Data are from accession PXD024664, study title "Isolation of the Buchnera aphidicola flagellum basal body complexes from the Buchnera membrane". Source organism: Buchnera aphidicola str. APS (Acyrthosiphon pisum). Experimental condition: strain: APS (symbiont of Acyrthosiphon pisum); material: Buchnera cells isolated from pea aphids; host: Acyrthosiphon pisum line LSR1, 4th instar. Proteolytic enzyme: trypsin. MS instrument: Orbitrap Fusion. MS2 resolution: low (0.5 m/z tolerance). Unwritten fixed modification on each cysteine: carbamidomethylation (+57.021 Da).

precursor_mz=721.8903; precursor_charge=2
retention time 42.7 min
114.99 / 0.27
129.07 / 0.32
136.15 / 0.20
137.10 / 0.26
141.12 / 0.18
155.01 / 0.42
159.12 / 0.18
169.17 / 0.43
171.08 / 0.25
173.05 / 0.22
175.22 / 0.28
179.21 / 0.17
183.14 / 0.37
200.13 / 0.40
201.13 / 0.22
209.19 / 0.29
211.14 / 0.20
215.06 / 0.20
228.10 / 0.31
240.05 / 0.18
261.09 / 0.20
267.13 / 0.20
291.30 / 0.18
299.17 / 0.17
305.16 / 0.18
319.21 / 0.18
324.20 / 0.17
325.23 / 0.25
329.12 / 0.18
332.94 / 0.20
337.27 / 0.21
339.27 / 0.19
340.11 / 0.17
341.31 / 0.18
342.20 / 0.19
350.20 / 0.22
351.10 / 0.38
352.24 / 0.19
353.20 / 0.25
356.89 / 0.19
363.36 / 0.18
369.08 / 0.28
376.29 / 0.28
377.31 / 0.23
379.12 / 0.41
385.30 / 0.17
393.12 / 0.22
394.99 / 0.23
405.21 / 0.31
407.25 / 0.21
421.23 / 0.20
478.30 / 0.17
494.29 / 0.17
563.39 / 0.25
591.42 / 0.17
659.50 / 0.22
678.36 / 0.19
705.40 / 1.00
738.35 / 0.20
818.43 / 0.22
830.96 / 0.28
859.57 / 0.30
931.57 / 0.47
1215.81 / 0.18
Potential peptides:
1) NLNGILIPGGFGDR - 0.99
Monoisotopic mass: 1441.7678 Da
Matched intensity: 28%
Protein: CTP synthase (pyrG, P57491)
Protein positions: 343-356
Neutral mass: 1441.766 Da
Order not fixed by the main ion series: N1-L2, G4-I5, P8-D13
Identified fragments:
ion	m/z
y1	175.22
a2	200.13
b2-NH3	211.14
b2	228.10
b3-H2O	324.20
b3-NH3	325.23
y3-H2O	329.12
b3	342.20
y7^2+	353.20
y4 or b5-H2O	494.29
y7	705.40
b7	738.35
y8	818.43
y9	931.57
y12	1215.81